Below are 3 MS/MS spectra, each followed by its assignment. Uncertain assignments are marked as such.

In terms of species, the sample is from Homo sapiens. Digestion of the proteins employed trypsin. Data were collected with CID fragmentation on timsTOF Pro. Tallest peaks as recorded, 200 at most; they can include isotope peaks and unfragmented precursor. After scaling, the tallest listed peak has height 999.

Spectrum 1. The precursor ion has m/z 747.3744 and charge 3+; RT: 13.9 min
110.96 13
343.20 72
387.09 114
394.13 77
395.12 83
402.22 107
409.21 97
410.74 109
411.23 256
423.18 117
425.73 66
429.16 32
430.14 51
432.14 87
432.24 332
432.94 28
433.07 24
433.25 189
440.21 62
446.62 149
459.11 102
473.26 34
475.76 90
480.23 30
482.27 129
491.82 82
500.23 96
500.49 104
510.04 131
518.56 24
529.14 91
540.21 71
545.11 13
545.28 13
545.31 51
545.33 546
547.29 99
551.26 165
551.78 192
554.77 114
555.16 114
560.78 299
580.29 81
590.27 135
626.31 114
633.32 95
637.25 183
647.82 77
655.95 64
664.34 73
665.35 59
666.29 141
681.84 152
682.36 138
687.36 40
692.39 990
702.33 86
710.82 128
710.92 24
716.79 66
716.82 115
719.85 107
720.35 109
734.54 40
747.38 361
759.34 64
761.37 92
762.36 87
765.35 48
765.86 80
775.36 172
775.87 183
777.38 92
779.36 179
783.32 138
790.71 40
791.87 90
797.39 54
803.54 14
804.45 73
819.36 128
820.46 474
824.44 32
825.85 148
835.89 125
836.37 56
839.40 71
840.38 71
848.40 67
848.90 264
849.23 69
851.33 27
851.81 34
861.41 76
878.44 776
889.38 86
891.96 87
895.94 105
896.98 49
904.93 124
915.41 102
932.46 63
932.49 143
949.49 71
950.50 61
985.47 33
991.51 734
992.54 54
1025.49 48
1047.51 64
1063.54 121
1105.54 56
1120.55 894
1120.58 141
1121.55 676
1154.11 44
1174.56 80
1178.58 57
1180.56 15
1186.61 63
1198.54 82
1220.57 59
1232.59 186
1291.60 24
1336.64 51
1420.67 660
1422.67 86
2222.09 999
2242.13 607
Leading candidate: no reliable match

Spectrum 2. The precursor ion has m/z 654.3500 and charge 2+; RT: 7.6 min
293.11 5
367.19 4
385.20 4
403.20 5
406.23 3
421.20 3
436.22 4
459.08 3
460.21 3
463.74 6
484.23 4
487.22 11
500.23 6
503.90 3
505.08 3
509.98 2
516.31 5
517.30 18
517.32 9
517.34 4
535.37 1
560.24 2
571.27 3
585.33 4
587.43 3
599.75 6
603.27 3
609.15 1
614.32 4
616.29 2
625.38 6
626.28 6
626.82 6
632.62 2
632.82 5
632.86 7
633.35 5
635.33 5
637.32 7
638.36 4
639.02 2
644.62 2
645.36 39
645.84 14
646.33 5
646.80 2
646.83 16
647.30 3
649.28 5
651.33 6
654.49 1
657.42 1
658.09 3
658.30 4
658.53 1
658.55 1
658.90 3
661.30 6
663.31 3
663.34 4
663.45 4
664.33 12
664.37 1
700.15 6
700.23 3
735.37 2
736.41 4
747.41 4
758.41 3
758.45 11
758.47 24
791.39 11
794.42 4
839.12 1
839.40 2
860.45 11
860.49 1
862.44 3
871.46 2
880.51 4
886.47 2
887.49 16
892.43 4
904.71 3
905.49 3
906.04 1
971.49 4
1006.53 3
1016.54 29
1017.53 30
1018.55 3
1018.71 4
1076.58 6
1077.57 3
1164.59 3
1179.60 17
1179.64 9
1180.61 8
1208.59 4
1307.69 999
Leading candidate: KYEELQITAGR
Probability: 0.90
Precursor error: -2.0 ppm; Intensity explained: 77%
What each peak is:
m/z 403.20: b3-H2O
m/z 421.20: b3
m/z 517.30: y5
m/z 635.33: a5
m/z 645.36: y6
m/z 645.84: parent-NH3++
m/z 663.34: b5
m/z 758.45: y7
m/z 791.39: b6
m/z 886.47: b7-H2O
m/z 887.49: y8
m/z 1016.54: y9
m/z 1017.53: y9 13C
m/z 1179.60: y10
m/z 1180.61: y10 13C
m/z 1307.69: parent

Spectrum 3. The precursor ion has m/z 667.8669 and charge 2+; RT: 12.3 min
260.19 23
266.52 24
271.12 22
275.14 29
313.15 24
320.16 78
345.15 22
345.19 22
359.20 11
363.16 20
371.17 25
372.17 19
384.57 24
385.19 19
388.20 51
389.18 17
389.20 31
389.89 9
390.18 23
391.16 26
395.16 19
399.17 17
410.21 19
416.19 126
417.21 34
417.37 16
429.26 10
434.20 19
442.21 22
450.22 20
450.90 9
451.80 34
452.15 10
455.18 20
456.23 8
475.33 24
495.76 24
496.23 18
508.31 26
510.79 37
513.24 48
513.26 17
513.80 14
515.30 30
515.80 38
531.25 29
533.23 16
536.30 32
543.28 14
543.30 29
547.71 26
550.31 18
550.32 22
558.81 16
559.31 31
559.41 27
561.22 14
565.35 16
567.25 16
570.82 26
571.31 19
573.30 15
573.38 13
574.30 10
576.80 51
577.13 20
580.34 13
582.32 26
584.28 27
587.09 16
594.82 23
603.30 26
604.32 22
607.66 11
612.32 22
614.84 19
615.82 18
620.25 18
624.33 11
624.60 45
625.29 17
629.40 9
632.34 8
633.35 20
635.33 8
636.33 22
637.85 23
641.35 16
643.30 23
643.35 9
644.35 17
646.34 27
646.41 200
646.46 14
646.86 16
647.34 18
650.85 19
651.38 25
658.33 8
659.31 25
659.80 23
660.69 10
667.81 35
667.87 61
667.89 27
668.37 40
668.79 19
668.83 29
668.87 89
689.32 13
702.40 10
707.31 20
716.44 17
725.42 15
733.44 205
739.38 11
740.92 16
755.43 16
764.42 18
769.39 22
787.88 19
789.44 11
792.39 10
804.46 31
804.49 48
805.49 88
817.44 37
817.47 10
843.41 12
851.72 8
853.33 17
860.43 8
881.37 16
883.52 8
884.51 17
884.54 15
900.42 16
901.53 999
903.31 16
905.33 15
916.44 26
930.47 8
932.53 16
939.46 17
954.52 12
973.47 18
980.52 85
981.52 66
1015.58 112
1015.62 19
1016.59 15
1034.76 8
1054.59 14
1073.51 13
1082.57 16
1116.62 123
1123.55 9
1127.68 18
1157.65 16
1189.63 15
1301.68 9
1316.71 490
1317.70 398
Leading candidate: no reliable match